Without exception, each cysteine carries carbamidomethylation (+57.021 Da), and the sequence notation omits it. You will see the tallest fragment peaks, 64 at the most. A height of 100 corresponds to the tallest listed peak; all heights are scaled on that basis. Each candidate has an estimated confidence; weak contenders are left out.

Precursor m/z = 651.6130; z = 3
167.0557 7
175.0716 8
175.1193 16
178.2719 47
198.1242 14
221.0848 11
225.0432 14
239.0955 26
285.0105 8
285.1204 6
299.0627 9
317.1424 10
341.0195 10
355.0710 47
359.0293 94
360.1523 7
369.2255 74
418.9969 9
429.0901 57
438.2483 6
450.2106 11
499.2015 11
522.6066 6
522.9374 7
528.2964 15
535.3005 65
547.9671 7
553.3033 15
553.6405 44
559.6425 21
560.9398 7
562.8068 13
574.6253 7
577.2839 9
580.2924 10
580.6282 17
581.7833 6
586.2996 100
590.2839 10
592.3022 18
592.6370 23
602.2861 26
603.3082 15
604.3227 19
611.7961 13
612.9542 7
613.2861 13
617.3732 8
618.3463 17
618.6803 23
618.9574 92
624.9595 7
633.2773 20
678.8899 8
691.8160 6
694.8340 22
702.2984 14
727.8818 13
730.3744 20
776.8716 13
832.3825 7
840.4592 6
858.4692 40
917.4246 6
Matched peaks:
prec-H3PO4 3+: 618.9574
y3: 369.2255
y5-H3PO4: 535.3005
b8: 858.4692
y5: 633.2773
b7: 730.3744
y1: 175.1193
b10-H3PO4 2+: 528.2964
y6-H3PO4: 702.2984
y13-H3PO4 2+: 776.8716
b11-H3PO4 2+: 611.7961
y8-H3PO4 2+: 499.2015
y5 2+: 317.1424
b10 2+: 577.2839
b2: 175.0716
b4: 360.1523
y4-H3PO4: 438.2483
b3-H2O: 285.1204
b8-H2O: 840.4592
y11-H3PO4 2+: 691.8160
Best match: SSQGLKEKS[Phospho]KS[Phospho]PS[Phospho]PPR
How sure: almost certain, 99%
PTMs: phosphorylation on S9, phosphorylation on S11 and phosphorylation on S13
Formula: C72H128N23O34P3
Backbone bonds with an ion: 8 of 15
Order taken from the database: Q3-G4, L5-E7, S9-K10, P12-S13

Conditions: Species listed for the study: Saccharomyces cerevisiae and Homo sapiens. Acquired on Orbitrap Fusion Lumos.